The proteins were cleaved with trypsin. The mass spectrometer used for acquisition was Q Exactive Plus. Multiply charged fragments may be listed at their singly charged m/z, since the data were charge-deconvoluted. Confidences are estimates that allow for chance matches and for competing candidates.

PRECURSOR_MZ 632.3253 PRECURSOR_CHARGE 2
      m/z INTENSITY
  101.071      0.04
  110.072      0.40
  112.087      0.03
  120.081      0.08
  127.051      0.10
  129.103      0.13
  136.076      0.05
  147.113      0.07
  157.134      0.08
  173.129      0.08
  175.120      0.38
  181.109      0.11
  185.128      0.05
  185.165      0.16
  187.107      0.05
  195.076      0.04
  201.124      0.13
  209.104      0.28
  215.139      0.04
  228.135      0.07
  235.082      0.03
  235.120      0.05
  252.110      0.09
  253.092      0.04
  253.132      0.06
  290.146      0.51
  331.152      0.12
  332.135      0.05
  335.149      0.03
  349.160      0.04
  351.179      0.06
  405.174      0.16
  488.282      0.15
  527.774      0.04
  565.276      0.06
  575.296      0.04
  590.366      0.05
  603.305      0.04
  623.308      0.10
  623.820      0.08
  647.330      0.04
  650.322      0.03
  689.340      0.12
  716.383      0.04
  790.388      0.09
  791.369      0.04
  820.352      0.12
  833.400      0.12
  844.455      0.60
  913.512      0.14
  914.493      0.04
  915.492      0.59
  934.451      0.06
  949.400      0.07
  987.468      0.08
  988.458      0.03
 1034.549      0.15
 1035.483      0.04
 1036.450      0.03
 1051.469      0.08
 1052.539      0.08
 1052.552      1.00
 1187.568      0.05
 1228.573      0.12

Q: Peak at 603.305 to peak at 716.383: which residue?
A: Between the peaks lies a gap of 113.078, matching leucine or isoleucine (L/I), for which the residue mass is 113.084.

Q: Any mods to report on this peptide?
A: No modification to report.

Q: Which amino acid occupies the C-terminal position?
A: R = arginine.

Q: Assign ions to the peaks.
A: 175.12 y(1) | 488.28 y(4) | 603.31 y(5) | 716.38 y(6) | 844.46 y(8) | 915.49 y(9) | 1052.55 y(10) | 575.30 y(11)^2 | 349.16 b(3) | 1034.55 y(10)-18 | 195.08 b(2)-17 | 331.15 b(3)-18 | 332.14 b(3)-17 | 623.31 precursor-18^2 | 623.82 precursor-17^2 | 157.13 int AL-28 | 181.11 int HA-28 | 185.13 int AL | 209.10 int HA | 235.12 int PH | 110.07 imm. H | 112.09 imm. R-17

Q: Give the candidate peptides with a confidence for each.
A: NPHAGALDAIER - confident

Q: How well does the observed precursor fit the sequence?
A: m/z (calc) = 632.3257; error = -0.6 ppm.

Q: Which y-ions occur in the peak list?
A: y1, y4, y5, y6, y8, y9, y10 and y11.

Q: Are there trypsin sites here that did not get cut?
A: Zero.

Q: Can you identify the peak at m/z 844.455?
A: m/z 844.455, ion y(8), the last 8 residues (GALDAIER), charge 1+.